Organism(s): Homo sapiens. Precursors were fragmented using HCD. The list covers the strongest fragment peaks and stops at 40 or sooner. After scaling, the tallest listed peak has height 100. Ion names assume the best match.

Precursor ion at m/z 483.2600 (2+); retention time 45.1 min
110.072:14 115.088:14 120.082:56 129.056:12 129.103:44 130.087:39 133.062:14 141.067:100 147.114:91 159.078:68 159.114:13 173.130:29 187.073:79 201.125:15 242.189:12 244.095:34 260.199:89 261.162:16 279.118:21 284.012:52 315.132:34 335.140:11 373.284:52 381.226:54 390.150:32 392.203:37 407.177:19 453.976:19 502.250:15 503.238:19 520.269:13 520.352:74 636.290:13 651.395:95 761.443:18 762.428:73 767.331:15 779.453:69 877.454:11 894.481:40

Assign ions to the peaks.
651.40 (y5+) | 147.11 (y1+) | 260.20 (y2+) | 187.07 (b2+) | 520.35 (y4+) | 762.43 (y6-NH3+) | 779.45 (y6+) | 159.08 (a2+) | 120.08 (imm F) | 373.28 (y3+) | 129.10 (y1-H2O+) | 894.48 (y7+) | 130.09 (y1-NH3+) | 392.20 (internal MFL) | 315.13 (b3+) | 244.10 (internal DQ) | 279.12 (internal MF) | 407.18 (internal QMF) | 261.16 (internal FL) | 242.19 (y2-H2O+) | 877.45 (y7-NH3+)

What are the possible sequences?
  ADQMFLLK 0.90

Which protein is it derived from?
Short transient receptor potential channel 4-associated protein (TRPC4AP, Q8TEL6), residues 550 to 557.